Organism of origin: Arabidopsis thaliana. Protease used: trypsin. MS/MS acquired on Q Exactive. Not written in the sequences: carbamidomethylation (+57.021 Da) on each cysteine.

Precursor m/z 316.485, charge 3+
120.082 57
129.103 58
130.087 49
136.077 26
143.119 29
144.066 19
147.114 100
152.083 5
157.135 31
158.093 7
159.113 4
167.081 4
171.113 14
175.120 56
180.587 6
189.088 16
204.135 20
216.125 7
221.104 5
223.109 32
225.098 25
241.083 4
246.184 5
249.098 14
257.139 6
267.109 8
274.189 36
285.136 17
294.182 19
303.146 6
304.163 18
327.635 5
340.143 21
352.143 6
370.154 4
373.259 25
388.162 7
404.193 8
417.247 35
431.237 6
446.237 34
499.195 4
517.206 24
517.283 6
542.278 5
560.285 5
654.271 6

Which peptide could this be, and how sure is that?
HSYEHFK, 0.99

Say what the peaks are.
147.11 y1 | 294.18 y2 | 431.24 y3 | 216.13 y3++ | 560.29 y4 | 225.10 b2 | 388.16 b3 | 517.21 b4 | 654.27 b5 | 327.64 b5++ | 129.10 y1-H2O | 130.09 y1-NH3 | 542.28 y4-H2O | 370.15 b3-H2O | 499.20 b4-H2O | 120.08 F immonium | 136.08 Y immonium